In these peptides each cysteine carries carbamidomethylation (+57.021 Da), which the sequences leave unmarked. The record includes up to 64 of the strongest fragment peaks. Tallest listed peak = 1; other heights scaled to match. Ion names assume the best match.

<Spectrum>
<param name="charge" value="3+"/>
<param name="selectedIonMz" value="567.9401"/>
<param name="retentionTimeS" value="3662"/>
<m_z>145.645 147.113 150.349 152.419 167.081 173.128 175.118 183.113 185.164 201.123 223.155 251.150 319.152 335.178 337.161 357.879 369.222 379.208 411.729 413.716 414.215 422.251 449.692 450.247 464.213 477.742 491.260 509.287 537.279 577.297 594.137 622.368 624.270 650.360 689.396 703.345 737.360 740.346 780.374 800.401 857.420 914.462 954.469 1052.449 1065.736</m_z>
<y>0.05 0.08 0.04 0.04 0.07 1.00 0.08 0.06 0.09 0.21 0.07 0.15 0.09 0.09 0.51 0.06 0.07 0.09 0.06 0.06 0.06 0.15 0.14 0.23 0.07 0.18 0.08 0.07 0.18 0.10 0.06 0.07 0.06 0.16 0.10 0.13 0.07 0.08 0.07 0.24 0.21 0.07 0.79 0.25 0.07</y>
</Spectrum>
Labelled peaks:
173.128: a2
954.469: y10-H3PO4
337.161: int. AQH
1052.449: y10
800.401: y8-H3PO4
450.247: int. LAQH
201.123: b2
857.420: y9-H3PO4
537.279: b5
477.742: y10-H3PO4(2+)
650.360: b6
251.150: int. HI
449.692: y8(2+)
703.345: y7-H3PO4
577.297: y5
335.178: y3
379.208: int. QHI
147.113: y1
622.368: a6
223.155: int. HI-CO
464.213: y4
509.287: a5
183.113: b2-H2O
Top hit: SLAQHIPGPGS[Phospho]IEGMK (99%)
PTMs: phosphorylation on S11
Chemical formula: C70H117N20O25PS
Intensity explained: 76%
Backbone bonds with an ion: 8 of 15
Protein match: Syntaxin-binding protein 5-like (Stxbp5l, Q5DQR4)
Taxon: Mus musculus

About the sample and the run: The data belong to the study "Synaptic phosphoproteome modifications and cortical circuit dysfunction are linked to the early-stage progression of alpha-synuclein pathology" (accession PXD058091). Organism of origin: Mus musculus. Protein digestion was performed with trypsin. The instrument in this experiment was Orbitrap Fusion Lumos; ions were fragmented by HCD.